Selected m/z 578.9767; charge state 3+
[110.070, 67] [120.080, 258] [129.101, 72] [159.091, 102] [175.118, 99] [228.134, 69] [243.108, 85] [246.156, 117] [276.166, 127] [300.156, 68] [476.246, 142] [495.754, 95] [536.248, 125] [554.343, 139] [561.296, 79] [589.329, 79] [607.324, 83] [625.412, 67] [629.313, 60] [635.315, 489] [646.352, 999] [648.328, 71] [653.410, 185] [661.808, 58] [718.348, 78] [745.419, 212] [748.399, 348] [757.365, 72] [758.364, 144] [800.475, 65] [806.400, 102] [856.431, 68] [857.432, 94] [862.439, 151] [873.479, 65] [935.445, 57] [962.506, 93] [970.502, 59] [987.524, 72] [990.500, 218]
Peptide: RAVVQVFEGTSGIDTR
Posterior probability: 99%
Modified residues: none; Molecular formula: C74H123N23O25; Calculated monoisotopic mass: 1733.9060 Da; Source protein: Vacuolar proton pump subunit B (TGME49_219800, A0A125YPJ1); Protein positions: 76-91; Taxon: Toxoplasma gondii; Measured neutral mass: 1733.908 Da; Residues the ladder does not order: R1-Q5, G9-T10, G12-D14
Peaks accounted for: 120.080 imm F; 175.118 y1; 276.166 y2; 554.343 b5; 561.296 y5; 607.324 b12-18(2+); 625.412 a6; 648.328 y6; 653.410 b6; 800.475 b7; 806.400 y8; 935.445 y9

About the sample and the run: The sample material stems from Toxoplasma gondii ME49. Experimental condition: strain: ME49; extract: in-gel tryptic digest. Protease: trypsin. MS/MS acquired on Orbitrap Eclipse.